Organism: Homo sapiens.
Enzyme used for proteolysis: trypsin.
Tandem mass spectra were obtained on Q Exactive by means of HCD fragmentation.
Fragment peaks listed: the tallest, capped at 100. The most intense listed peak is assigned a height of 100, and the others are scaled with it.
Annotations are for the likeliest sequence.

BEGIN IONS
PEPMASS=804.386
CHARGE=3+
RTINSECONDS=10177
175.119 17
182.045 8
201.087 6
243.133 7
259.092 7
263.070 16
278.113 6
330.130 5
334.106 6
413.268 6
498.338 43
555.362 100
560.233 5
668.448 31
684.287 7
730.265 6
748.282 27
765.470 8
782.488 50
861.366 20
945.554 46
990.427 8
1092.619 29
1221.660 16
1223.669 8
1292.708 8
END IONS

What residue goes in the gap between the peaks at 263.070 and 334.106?
Difference 71.036, in line with alanine (A) (residue mass 71.037).

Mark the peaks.
175.119 y1 +R, 498.338 y4 +PLI, 555.362 y5 +G, 668.448 y6 +I, 782.488 y7 +N, 945.554 y8 +Y, 1092.619 y9 +F, 1221.660 y10 +E, 1292.708 y11 +A, 263.070 b2 +DM(ox), 334.106 b3 +A, 748.282 b7, 861.366 b8 +L, 765.470 y7-NH3, 684.287 b7-CH4SO, 730.265 b7-H2O, 201.087 internal AE, 243.133 internal LE, 259.092 internal EE, 278.113 internal YN, 330.130 internal AEE

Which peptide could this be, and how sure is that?
DM(ox)AEEGVLEEAEFYNIGPLIR
Probability: 99%

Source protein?
BTB/POZ domain-containing protein KCTD17 (KCTD17, Q8N5Z5), residues 95 to 115.

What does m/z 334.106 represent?
The peak at m/z 334.106 is assigned to b3, which represents the first 3 residues (DMA), charge 1+.